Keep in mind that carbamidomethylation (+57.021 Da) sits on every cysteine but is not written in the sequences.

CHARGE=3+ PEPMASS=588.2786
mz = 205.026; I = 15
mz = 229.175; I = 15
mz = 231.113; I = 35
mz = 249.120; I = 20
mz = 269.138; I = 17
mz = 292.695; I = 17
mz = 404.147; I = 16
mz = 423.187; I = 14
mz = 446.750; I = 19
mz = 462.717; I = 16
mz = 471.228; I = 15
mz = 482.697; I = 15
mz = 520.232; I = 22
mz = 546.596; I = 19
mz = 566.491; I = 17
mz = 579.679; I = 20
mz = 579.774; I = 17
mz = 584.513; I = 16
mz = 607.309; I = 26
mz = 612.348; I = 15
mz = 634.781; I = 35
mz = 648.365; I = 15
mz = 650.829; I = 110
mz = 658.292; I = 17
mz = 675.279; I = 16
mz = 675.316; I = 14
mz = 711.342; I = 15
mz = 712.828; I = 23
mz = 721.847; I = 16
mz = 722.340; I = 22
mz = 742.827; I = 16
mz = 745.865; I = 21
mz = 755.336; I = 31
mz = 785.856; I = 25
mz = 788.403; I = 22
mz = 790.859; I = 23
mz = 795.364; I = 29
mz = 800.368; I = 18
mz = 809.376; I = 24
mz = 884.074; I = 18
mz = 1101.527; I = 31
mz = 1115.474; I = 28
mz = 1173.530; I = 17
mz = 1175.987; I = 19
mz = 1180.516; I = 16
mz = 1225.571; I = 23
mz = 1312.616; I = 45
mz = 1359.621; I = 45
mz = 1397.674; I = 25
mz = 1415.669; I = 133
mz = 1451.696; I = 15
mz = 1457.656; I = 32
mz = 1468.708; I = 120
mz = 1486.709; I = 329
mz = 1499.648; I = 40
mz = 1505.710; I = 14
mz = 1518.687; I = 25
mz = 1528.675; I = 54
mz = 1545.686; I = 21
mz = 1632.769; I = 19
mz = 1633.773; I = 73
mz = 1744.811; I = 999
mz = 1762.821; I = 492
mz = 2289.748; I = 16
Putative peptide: no confident match

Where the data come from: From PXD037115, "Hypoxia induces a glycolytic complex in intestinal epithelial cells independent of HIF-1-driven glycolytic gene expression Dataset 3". Sample source (organism): Homo sapiens. Conditions of this sample: strain: Caco-2; material: cells. Digestion of the proteins employed trypsin. MS used: Q Exactive. Fragments with a clear isotope pattern were recalculated as singly charged ions.